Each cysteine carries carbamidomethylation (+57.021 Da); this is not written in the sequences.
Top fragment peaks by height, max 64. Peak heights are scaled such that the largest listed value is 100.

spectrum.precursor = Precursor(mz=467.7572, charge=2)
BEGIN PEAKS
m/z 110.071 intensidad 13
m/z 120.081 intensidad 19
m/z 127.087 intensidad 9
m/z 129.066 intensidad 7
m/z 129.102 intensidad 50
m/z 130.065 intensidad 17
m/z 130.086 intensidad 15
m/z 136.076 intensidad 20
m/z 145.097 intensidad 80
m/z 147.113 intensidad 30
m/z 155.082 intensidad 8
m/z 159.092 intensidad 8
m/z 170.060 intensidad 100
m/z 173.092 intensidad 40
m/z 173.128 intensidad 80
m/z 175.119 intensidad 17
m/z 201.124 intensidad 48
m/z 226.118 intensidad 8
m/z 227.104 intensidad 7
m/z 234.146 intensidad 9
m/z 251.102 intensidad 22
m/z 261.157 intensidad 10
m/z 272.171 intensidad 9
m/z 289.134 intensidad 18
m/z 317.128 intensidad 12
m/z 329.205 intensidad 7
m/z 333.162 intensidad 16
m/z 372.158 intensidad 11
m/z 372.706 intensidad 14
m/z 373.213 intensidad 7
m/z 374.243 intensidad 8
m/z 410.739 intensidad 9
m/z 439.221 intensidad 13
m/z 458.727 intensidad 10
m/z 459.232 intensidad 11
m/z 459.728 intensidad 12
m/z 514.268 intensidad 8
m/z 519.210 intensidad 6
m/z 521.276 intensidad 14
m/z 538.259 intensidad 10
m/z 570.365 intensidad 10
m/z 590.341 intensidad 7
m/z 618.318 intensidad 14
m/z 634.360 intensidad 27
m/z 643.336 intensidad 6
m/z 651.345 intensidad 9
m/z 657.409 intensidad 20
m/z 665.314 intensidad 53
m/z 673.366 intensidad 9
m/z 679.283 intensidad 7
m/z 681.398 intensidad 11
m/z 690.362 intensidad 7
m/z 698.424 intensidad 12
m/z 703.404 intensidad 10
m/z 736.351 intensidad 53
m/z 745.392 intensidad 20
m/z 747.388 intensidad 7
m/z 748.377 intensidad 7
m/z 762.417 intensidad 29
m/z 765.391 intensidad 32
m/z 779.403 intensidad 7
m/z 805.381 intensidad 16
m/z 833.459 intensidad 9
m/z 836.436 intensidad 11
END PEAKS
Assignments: 147.113: y(1); 261.157: y(2); 374.243: y(3); 521.276: y(4); 634.360: y(5); 762.417: y(6); 833.459: y(7); 173.092: b(2); 129.102: y(1)-H2O; 130.086: y(1)-NH3; 570.365: y(5)-CH4SO; 698.424: y(6)-CH4SO; 745.392: y(6)-NH3; 155.082: b(2)-H2O; 145.097: a(2)
Peptide: TAQLM[+15.9949]INK
Estimated probability: 0.99
Chemical formula: C39H71N11O13S | Matched intensity: 30% | Backbone bonds with an ion: 7 of 7 | Precursor neutral mass: 933.500 Da | Residues the ladder does not order: none

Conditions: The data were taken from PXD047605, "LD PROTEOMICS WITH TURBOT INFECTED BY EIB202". The origin of the sample is Scophthalmus maximus. Conditions of this sample: material: liver lipid droplets; time: 48 hours post-injection; treatment: PBS injection (control). Proteins were cut into peptides with trypsin. Note that the data were acquired on Q Exactive HF with HCD fragmentation.